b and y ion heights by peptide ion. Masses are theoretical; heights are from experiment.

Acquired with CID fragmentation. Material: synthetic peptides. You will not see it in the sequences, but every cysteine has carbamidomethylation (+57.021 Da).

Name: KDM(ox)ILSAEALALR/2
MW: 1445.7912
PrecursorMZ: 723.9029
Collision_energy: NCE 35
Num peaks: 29
244.13 60 b_2
288.20 30 y_2
359.24 100 y_3
391.16 40 b_3
452.73 20 b_8++
472.32 80 y_4
488.24 20 b_9++
504.25 90 b_4
543.36 270 y_5
544.79 70 b_10++
580.30 30 b_11++
602.34 30 y_11++
617.33 180 b_5
636.85 20 b_12++
659.86 70 y_12++
672.40 220 y_6
704.36 70 b_6
743.44 310 y_7
775.40 50 b_7
830.47 999 y_8
904.44 80 b_8
943.56 739 y_9
975.48 40 b_9
1056.64 200 y_10
1088.57 60 b_10
1159.60 40 b_11
1203.68 110 y_11
1272.69 40 b_12
1318.70 230 y_12

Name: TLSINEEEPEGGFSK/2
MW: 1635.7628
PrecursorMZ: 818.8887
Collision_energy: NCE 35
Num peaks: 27
234.14 10 y_2
302.17 40 b_3
381.21 30 y_3
415.26 10 b_4
438.23 50 y_4
495.26 140 y_5
529.30 30 b_5
611.76 110 y_11++
624.30 40 y_6
658.34 50 b_6
668.31 60 y_12++
711.82 539 y_13++
721.35 999 y_7
768.36 50 y_14++
787.38 140 b_7
850.39 360 y_8
916.43 140 b_8
979.44 410 y_9
1108.48 230 y_10
1142.52 80 b_10
1199.54 20 b_11
1222.52 509 y_11
1256.56 20 b_12
1335.61 90 y_12
1403.63 80 b_13
1422.64 260 y_13
1490.66 50 b_14

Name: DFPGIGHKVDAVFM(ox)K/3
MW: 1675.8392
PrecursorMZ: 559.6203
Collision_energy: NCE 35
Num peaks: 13
263.10 87 b_2
476.26 43 b_9++
477.26 22 y_8++
530.26 22 b_5
533.77 43 b_10++
540.29 22 y_4
574.30 87 y_10++
611.32 43 y_5
630.84 43 y_11++
659.35 174 y_12++
707.88 999 y_13++
726.35 65 y_6
825.42 22 y_7

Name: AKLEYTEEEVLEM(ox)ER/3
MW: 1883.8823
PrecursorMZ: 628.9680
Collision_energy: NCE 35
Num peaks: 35
200.14 30 b_2
290.62 30 y_4++
304.16 110 y_2
313.22 20 b_3
347.17 160 y_5++
353.69 10 b_6++
396.70 130 y_6++
418.21 20 b_7++
442.27 50 b_4
451.20 270 y_3
461.22 30 y_7++
482.73 30 b_8++
525.74 30 y_8++
547.26 170 b_9++
580.24 999 y_4
590.26 20 y_9++
596.79 649 b_10++
605.33 90 b_5
640.79 40 y_10++
653.33 320 b_11++
693.32 759 y_5
706.38 50 b_6
717.85 220 b_12++
722.32 60 y_11++
791.37 240 b_13++
792.39 160 y_6
835.42 50 b_7
843.38 40 y_13++
855.89 110 b_14++
921.43 50 y_7
964.46 50 b_8
1050.48 10 y_8
1093.50 180 b_9
1192.57 150 b_10
1305.66 30 b_11

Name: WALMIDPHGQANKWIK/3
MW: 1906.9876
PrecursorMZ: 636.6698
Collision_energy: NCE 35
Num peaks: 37
258.12 100 b_2
260.20 30 y_2
287.69 20 y_4++
344.71 60 y_5++
371.21 70 b_3
380.23 20 y_6++
444.26 519 y_7++
446.28 240 y_3
472.77 150 y_8++
482.74 50 b_8++
502.25 100 b_4
511.25 340 b_9++
541.30 140 y_9++
574.37 509 y_4
575.28 480 b_10++
589.83 639 y_10++
610.80 290 b_11++
615.33 90 b_5
647.34 100 y_11++
667.82 80 b_12++
688.41 669 y_5
703.88 300 y_12++
730.36 240 b_6
731.87 420 b_13++
759.45 160 y_6
769.40 669 y_13++
824.91 40 b_14++
825.94 999 y_14++
827.41 240 b_7
861.46 140 y_15++
881.45 40 b_15++
887.51 380 y_7
944.53 40 y_8
964.47 80 b_8
1021.49 460 b_9
1081.59 50 y_9
1220.59 20 b_11

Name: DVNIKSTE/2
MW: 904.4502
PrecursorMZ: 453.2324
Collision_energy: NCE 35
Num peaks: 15
148.06 50 y_1
215.10 340 b_2
249.11 20 y_2
289.16 50 y_5++
329.15 140 b_3
336.14 30 y_3
346.18 60 y_6++
395.72 40 y_7++
442.23 210 b_4
464.24 300 y_4
570.32 20 b_5
577.32 170 y_5
657.36 20 b_6
691.36 999 y_6
758.40 110 b_7

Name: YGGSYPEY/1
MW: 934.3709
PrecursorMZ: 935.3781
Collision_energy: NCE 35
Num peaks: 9
311.12 20 y_2
365.15 10 b_4
408.18 999 y_3
528.21 130 b_5
571.24 140 y_4
625.26 20 b_6
715.29 20 y_6
754.30 140 b_7
772.31 10 y_7

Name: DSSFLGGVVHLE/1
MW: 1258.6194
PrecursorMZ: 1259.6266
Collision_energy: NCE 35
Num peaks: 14
398.20 90 y_3
497.27 80 y_4
596.34 20 y_5
653.36 30 y_6
664.29 10 b_7
710.38 100 y_7
763.36 60 b_8
823.47 70 y_8
862.43 70 b_9
970.54 40 y_9
999.49 669 b_10
1057.57 60 y_10
1112.57 999 b_11
1144.60 360 y_11

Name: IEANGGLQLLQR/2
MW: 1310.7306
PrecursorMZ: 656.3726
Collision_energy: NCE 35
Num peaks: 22
243.13 312 b_2
303.18 437 y_2
314.17 156 b_3
414.26 999 y_7++
416.26 624 y_3
428.21 187 b_4
485.24 125 b_5
499.79 94 y_9++
529.35 656 y_4
535.31 718 y_10++
542.26 219 b_6
599.83 437 y_11++
770.49 375 y_6
783.40 187 b_8
827.51 624 y_7
884.53 749 y_8
896.48 219 b_9
998.57 656 y_9
1009.57 312 b_10
1069.61 780 y_10
1137.63 187 b_11
1198.65 31 y_11

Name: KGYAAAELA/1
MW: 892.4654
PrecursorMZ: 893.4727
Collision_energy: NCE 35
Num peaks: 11
349.19 10 b_3
403.22 10 y_4
420.22 50 b_4
474.26 20 y_5
491.26 100 b_5
545.29 40 y_6
562.30 160 b_6
691.34 450 b_7
708.36 10 y_7
765.38 20 y_8
804.43 999 b_8

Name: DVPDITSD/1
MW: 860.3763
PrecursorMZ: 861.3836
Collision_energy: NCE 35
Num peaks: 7
427.18 70 b_4
435.21 10 y_4
540.27 200 b_5
641.31 190 b_6
647.29 999 y_6
728.35 90 b_7
746.36 10 y_7